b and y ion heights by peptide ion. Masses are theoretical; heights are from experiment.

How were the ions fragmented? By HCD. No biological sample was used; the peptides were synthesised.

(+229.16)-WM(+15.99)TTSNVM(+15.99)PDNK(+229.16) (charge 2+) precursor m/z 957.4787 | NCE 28
	376.276	1111 y1
	416.250	2222 b1
	490.319	10000 y2
	702.398	5557 y4
	849.434	1111 y5
	1065.524	1111 b7

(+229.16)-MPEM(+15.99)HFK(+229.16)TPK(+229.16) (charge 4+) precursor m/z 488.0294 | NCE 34
	237.168	300 y2²⁺
	361.211	2700 b1
	376.276	1200 y1
	405.925	2000 y6³⁺
	436.204	1300 b5²⁺
	454.937	900 y7³⁺
	458.263	200 b2
	459.247	900 b7³⁺
	466.321	7798 y4²⁺
	473.328	6001 y2
	492.930	700 b8³⁺
	509.738	300 b6²⁺
	539.855	10000 y5²⁺
	574.376	1300 y3
	587.306	4700 b3
	608.384	3101 y6²⁺
	734.341	1200 b4

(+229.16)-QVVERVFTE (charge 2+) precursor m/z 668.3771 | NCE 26
	148.060	900 y1
	249.108	4199 y2
	358.229	8301 b1
	396.177	1500 y3
	421.258	5200 b5²⁺
	457.297	4299 b2
	470.793	2300 b6²⁺
	544.327	5000 b7²⁺
	556.366	2500 b3
	594.851	10000 b8²⁺
	651.346	4199 y5
	685.408	2900 b4
	780.389	700 y6
	879.457	1600 y7
	978.525	2700 y8

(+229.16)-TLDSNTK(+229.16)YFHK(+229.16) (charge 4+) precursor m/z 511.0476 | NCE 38
	257.171	3601 y2²⁺
	330.705	400 y3²⁺
	331.218	1000 b1
	376.276	10000 y1
	412.237	300 y4²⁺
	444.302	1200 b2
	494.954	400 y8³⁺
	513.335	6499 y2
	559.329	3999 b3
	590.866	1300 y5²⁺
	609.858	6299 b7²⁺
	641.390	700 y6²⁺
	646.361	1899 b4
	660.403	2000 y3
	691.390	2900 b8²⁺
	698.411	400 y7²⁺
	760.404	1000 b5
	764.924	1400 b9²⁺
	823.466	800 y4

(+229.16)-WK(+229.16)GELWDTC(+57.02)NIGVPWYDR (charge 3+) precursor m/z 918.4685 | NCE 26
	175.119	1818 y1
	480.289	2727 b4²⁺
	536.831	2727 b5²⁺
	629.871	1818 b6²⁺
	687.385	10000 b7²⁺
	736.341	10000 y5
	737.908	1818 b8²⁺
	817.924	909 b9²⁺
	835.410	909 y6
	874.945	6362 b10²⁺
	892.431	6362 y7
	931.487	7271 b11²⁺
	959.998	3635 b12²⁺
	1005.515	1818 y8
	1009.532	7271 b13²⁺
	1380.636	909 y11

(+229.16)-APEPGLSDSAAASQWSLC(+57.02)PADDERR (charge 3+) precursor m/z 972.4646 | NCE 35
	175.119	5098 y1
	230.635	1300 y3²⁺
	288.148	2700 y4²⁺
	301.207	9102 b1
	331.220	2600 y2
	345.662	200 y5²⁺
	398.260	300 b2
	429.707	1700 y7²⁺
	460.263	3999 y3
	509.722	900 y8²⁺
	527.303	7798 b3
	566.264	600 y9²⁺
	575.290	3301 y4
	609.780	1100 y10²⁺
	681.377	2500 b5
	690.317	300 y5
	702.820	800 y11²⁺
	766.849	300 y12²⁺
	794.461	3201 b6
	810.365	1100 y13²⁺
	845.884	900 y14²⁺
	858.406	1400 y7
	881.402	700 y15²⁺
	881.493	600 b7
	916.921	700 y16²⁺
	960.437	10000 y17²⁺
	996.520	3701 b8
	1017.950	700 y18²⁺
	1018.437	1000 y8
	1061.466	1600 y19²⁺
	1083.552	1100 b9
	1118.008	500 y20²⁺
	1131.521	400 y9
	1146.519	800 y21²⁺
	1154.589	2400 b10
	1195.046	9102 y22²⁺
	1218.553	700 y10
	1225.626	1899 b11
	1259.567	700 y23²⁺
	1296.663	2200 b12
	1308.093	8799 y24²⁺
	1371.137	1700 b24²⁺
	1383.695	1100 b13
	1511.754	1000 b14

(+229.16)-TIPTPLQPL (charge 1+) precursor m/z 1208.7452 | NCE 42
	132.102	300 y1
	229.155	600 y2
	331.218	10000 b1
	444.302	4900 b2
	541.355	300 b3
	642.402	700 b4
	852.539	100 b6

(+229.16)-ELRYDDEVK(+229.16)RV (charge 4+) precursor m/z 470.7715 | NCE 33
	118.086	200 y1
	274.187	200 y2
	314.703	1300 b3²⁺
	316.226	800 y3²⁺
	359.213	5298 b1
	365.760	1899 y4²⁺
	396.234	200 b4²⁺
	418.229	200 y8³⁺
	430.282	6602 y5²⁺
	453.748	5000 b5²⁺
	472.297	1000 b2
	487.795	4600 y6²⁺
	507.958	10000 y10³⁺
	511.261	8599 b6²⁺
	536.300	3899 b9³⁺
	545.309	3301 y7²⁺
	575.783	3799 b7²⁺
	625.317	300 b8²⁺
	626.840	2700 y8²⁺